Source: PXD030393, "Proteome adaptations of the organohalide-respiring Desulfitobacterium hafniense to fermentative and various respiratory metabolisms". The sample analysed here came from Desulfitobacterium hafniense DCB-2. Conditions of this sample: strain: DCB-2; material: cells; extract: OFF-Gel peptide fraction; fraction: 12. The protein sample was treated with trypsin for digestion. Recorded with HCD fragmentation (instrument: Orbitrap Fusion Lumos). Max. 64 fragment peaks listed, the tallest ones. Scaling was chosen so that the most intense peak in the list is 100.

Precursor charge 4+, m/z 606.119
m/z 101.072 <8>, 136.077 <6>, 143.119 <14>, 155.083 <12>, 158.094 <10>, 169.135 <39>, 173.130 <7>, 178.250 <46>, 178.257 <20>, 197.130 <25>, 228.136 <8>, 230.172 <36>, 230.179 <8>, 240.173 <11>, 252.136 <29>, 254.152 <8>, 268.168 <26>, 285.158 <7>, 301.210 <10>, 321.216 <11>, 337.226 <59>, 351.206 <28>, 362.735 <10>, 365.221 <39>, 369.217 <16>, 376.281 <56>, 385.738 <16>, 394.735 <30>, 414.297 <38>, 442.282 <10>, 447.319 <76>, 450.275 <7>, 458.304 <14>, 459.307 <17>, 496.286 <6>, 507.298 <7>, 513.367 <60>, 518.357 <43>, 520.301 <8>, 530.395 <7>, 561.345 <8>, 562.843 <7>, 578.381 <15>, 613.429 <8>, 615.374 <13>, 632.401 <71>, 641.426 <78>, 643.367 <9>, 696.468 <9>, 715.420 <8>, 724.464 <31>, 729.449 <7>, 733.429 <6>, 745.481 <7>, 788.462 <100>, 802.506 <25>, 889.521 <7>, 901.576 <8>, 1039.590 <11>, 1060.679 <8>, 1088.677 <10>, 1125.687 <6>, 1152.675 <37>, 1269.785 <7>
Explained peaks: 376.28: y1, 447.32: y2, 518.36: y3, 632.40: y4, 745.48: y5, 802.51: y6, 901.58: y7, 1269.79: y11, 301.21: b1, 414.30: b2, 513.37: b3, 641.43: b4, 788.46: b5, 1039.59: b8, 1152.68: b9, 615.37: y4-NH3, 724.46: b5-CH4SO, 1088.68: b9-CH4SO, 613.43: a4, 155.08: internal PG, 169.14: internal PV-CO, 197.13: internal PV, 228.14: internal VQ, 252.14: internal PPG, 268.17: internal PGI, 285.16: internal GIN, 365.22: internal PPGI, 369.22: internal PVAT, 561.35: internal PPGIPV, 101.07: immonium Q, 230.17: intact tag
Best match: [+229.1629]-AIVQM[+15.9949]PPGIPVATVGINAAK[+229.1629]
Assignment confidence: 99%
Molecular formula: C104[13C]8H191N25[15N]2O29S
Matched intensity: 68%
Bonds covered: 14 of 19
Precursor neutral mass: 2420.447 Da